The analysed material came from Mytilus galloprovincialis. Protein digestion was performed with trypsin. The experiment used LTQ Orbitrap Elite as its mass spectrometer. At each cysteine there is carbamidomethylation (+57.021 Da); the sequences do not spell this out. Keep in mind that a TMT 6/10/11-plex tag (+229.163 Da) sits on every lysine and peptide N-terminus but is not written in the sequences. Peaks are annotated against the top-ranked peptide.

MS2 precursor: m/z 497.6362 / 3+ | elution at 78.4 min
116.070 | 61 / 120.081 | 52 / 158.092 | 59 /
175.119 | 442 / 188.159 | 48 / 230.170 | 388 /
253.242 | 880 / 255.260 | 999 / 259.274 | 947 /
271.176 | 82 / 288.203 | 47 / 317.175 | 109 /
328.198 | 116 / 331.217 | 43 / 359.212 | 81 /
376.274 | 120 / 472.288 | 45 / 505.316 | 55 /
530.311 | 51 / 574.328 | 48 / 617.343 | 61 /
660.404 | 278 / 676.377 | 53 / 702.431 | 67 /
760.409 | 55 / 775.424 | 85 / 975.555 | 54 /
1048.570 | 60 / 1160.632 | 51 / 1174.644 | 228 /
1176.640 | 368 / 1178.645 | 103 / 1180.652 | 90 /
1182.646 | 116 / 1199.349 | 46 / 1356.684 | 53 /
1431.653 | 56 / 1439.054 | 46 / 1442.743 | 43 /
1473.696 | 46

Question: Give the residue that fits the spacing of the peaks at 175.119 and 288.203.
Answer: Delta = 113.084; match: leucine or isoleucine (L/I) (residue mass 113.084).

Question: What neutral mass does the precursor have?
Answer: Computed: 1489.887 Da. Method: (m/z − 1.00728) × 3.

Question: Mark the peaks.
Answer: 175.119 = y1, 288.203 = y2, 660.404 = y6, 775.424 = y7, 359.212 = b1, 158.092 = y1-NH3, 271.176 = y2-NH3, 331.217 = a1, 230.170 = whole tag

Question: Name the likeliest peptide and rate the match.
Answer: EKDTLSALR (very high)